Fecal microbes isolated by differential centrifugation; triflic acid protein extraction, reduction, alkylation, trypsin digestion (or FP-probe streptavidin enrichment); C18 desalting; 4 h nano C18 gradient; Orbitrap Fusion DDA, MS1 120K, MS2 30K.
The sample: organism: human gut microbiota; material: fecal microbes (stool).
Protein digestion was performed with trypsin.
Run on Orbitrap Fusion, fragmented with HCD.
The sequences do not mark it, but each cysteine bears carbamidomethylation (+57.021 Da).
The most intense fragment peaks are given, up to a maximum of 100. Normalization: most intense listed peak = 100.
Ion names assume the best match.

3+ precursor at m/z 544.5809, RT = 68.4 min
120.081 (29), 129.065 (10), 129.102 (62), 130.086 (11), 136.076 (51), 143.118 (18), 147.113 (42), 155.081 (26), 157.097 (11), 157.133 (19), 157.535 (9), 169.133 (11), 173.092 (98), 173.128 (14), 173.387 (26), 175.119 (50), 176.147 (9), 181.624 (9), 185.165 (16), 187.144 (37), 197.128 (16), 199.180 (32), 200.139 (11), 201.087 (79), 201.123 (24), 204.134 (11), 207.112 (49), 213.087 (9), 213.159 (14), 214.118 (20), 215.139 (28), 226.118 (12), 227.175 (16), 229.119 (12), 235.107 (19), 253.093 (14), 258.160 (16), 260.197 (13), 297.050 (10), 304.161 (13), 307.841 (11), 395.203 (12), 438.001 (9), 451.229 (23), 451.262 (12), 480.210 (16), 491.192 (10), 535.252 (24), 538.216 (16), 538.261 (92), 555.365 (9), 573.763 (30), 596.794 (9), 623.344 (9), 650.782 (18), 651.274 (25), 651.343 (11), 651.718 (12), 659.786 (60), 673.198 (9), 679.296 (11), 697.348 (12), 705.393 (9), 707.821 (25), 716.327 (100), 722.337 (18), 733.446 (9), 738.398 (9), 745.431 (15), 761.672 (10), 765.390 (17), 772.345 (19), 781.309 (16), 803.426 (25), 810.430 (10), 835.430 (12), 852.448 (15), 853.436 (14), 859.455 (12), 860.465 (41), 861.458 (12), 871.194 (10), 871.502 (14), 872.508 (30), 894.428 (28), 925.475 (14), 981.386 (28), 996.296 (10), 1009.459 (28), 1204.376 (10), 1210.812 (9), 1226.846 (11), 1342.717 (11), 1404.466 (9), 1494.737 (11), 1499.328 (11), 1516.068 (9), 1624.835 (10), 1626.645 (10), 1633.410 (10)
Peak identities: 175.119: y1, 304.161: y2, 451.229: y3, 226.118: y3^2, 538.261: y4, 651.343: y5, 765.390: y6, 894.428: y7, 1009.459: y8, 573.763: y9^2, 659.786: y11^2, 716.327: y12^2, 201.087: b2, 981.386: b9, 491.192: b9^2, 650.782: y11-H2O^2, 651.274: y11-NH3^2, 707.821: y12-NH3^2, 772.345: y13-NH3^2, 173.092: a2, 120.081: Imm-F
Assignment: AEIGDHDENISFER (confident)
Elemental formula: C68H102N20O27
Mass error: -0.9 ppm
Cleavages seen: 11 of 13
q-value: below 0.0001